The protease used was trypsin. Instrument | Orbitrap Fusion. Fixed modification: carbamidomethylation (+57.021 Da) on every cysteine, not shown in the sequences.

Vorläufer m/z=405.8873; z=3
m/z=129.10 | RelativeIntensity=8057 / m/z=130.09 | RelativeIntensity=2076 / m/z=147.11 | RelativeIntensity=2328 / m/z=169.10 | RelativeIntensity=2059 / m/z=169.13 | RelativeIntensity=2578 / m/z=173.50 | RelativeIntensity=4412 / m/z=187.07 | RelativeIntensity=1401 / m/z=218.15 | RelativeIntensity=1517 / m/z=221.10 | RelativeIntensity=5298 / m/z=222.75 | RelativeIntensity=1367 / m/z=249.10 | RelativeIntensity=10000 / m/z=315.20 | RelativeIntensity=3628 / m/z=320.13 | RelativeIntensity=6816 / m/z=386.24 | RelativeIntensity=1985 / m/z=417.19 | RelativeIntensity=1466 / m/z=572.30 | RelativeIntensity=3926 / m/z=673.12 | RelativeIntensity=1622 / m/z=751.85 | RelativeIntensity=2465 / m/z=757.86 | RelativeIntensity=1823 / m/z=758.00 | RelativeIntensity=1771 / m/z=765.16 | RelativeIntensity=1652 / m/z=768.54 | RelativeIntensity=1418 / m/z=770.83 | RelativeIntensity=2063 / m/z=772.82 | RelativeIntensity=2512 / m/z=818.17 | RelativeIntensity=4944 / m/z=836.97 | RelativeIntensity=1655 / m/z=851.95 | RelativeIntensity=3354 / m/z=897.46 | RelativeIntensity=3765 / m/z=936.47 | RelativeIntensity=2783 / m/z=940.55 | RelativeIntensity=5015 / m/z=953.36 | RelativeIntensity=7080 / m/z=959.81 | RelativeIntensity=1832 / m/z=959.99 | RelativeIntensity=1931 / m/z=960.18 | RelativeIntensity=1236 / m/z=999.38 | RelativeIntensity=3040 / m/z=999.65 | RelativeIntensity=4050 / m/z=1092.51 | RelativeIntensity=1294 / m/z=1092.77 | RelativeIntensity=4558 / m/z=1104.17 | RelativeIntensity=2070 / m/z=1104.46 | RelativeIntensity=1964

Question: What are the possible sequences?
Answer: [Gln->pyro-Glu]-QHAPVKGEAPAK (99%)

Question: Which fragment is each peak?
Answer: 147.11 y1, 218.15 y2, 315.20 y3, 386.24 y4, 572.30 y6, 249.10 b2, 320.13 b3, 417.19 b4, 129.10 y1-H2O, 130.09 y1-NH3, 221.10 a2

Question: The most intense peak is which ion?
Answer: The m/z 249.10 peak is b2, meaning the first 2 residues (QH), charge 1+.

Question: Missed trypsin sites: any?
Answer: The missed-cleavage count is 1, with no cut after K6.

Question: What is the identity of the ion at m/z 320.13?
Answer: You are looking at b3 at m/z 320.13, which corresponds to the first 3 residues (QHA), charge 1+.

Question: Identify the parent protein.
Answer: Nucleotide sugar transporter SLC35D1 (Slc35d1, A2AKQ0), residues 8 to 19.